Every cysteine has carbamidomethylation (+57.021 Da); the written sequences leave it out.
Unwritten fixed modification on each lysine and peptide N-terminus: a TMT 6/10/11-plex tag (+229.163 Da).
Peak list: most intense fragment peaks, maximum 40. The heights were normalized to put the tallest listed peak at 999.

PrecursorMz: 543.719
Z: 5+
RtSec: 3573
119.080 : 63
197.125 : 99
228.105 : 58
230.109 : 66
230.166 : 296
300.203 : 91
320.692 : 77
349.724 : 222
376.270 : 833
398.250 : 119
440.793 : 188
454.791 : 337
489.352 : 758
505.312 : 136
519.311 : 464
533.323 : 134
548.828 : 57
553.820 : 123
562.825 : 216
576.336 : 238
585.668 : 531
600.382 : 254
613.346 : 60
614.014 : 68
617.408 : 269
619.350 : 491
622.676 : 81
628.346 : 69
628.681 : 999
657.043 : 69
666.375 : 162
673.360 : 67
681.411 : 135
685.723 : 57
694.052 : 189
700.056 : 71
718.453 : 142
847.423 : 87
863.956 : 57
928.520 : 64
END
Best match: LRAAGPLESSGKEEITQLK
Est. probability: 0.99
PTMs: only the fixed ones
Calculated monoisotopic mass: 2713.5947 Da
Share of listed intensity explained: 71%
Protein: Ribosome-binding protein 1 (Rrbp1, Q99PL5)
Position in protein: 1527-1545
Protein's organism: Mus musculus
Neutral mass: 2713.559 Da
Order not fixed by the main ion series: L1-G5, S10-E13
Peaks accounted for: 230.109 = int(TQ); 230.166 = whole tag; 349.724 = b5²⁺; 376.270 = y1; 398.250 = b6²⁺; 454.791 = b7²⁺; 489.352 = y2; 519.311 = b8²⁺; 553.820 = b9-H2O²⁺; 562.825 = b9²⁺; 585.668 = b13³⁺; 600.382 = y3-NH3; 617.408 = y3; 628.681 = b14³⁺; 666.375 = b15³⁺; 673.360 = int(GKEE); 681.411 = b5-NH3; 700.056 = b16³⁺; 718.453 = y4

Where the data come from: The origin of the sample is Mus musculus. Proteolytic enzyme: trypsin. MS instrument: Orbitrap Exploris 240 | fragmentation: HCD.